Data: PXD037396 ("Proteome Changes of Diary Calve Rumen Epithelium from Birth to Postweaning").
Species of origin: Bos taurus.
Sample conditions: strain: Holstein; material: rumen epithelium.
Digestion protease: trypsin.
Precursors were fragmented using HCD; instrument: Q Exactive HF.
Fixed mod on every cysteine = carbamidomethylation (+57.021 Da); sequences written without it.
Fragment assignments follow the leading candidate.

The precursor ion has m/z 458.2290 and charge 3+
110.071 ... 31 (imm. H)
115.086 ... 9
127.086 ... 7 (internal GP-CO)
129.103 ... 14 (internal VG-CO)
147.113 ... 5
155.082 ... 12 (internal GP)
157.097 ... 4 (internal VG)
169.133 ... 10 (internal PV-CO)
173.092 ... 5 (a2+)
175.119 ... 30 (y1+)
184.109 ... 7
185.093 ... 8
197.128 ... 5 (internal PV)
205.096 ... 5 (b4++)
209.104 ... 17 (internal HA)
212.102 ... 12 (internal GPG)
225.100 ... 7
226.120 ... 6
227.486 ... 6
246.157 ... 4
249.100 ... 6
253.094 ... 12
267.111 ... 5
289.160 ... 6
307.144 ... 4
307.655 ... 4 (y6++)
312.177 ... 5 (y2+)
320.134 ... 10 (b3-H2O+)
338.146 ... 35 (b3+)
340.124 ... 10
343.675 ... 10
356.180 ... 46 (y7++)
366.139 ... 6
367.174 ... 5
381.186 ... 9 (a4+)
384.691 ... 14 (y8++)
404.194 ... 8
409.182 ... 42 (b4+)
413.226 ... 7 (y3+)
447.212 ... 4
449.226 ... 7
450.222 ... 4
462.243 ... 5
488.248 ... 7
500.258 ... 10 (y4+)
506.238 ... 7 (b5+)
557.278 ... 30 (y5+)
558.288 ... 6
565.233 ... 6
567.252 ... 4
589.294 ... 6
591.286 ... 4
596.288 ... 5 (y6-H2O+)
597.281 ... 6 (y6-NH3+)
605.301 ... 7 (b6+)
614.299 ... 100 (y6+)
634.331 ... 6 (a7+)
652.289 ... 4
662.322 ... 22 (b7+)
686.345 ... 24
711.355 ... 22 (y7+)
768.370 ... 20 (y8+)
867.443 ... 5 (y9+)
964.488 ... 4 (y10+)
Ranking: {"AEHAPVGPGGSTHR": 0.99}
Modified residues: none; Calculated mass: 1371.6644 Da; Backbone bonds with an ion: 11 of 13; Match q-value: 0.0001; Protein match: GIT ArfGAP 1 (GIT1, A0A3Q1M7Q3); Residues: 497-510; Species: Bos taurus